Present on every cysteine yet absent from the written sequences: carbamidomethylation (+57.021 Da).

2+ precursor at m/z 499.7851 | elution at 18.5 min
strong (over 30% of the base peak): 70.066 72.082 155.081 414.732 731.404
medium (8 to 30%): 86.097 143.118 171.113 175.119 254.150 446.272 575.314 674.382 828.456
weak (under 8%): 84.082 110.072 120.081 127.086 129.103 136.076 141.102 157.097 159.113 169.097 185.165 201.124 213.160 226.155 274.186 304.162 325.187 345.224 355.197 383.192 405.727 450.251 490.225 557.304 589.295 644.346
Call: VAPGVETAVR
ID confidence: high
Close rivals: nothing close
Molecular formula: C43H75N13O14; Monoisotopic mass: 997.5556 Da; Intensity explained: 92%; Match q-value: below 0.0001; Taxon: Caulobacter vibrioides; Measured neutral mass: 997.556 Da; Residues whose order the peaks leave open: none
Identified fragments: 175.119 = y1; 274.186 = y2; 345.224 = y3; 446.272 = y4; 575.314 = y5; 674.382 = y6; 731.404 = y7; 828.456 = y8; 414.732 = y8(2+); 450.251 = y9(2+); 171.113 = b2; 325.187 = b4; 557.304 = y5-H2O; 405.727 = y8-H2O(2+); 143.118 = a2; 127.086 = internal-PG-CO; 129.103 = internal-GV-CO; 141.102 = internal-AP-CO; 155.081 = internal-PG; 157.097 = internal-GV; 169.097 = internal-AP; 254.150 = internal-PGV; 383.192 = internal-PGVE; 70.066 = imm(P); 72.082 = imm(V)

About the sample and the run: Sample from Caulobacter vibrioides. Experimental condition: strain: NA1000 derivative; material: cells; extract: anti-FLAG co-immunoprecipitation after formaldehyde crosslinking. Proteins were subjected to digestion with trypsin. MS2 spectra: HCD, acquired on Q Exactive Plus.